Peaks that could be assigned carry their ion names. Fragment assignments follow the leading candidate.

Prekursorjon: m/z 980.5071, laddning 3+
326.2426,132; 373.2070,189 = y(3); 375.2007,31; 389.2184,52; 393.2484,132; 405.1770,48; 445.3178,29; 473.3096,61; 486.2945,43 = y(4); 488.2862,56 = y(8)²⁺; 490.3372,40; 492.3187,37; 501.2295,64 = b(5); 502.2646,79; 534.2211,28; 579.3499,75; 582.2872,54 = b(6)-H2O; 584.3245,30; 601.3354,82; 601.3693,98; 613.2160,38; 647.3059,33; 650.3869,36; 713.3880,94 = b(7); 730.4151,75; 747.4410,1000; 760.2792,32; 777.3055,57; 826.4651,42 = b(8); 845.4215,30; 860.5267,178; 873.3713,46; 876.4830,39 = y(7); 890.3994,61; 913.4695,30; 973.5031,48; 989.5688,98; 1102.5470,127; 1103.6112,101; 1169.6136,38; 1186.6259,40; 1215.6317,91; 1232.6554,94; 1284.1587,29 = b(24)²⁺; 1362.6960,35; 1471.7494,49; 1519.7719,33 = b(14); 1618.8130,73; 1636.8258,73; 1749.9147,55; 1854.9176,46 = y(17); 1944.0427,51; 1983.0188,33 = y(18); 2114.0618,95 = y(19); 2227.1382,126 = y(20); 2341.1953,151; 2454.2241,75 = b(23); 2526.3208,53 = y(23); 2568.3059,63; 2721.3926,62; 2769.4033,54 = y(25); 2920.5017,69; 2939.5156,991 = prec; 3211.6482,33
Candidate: AVDQSVLLMKPDAELSASSVYNLLPEK, carrying a sodium ion in place of a proton (+21.982 Da) at an undetermined site (confidence 40%)
Observed mass: 2938.499 Da

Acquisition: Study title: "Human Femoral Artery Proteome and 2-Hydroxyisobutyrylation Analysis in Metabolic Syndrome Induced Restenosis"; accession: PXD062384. Organism of origin: Homo sapiens. The protease here was trypsin. The peptides were measured on timsTOF Pro. These are deconvoluted peaks, so an ion of higher charge, the precursor included, can appear at its 1+ m/z.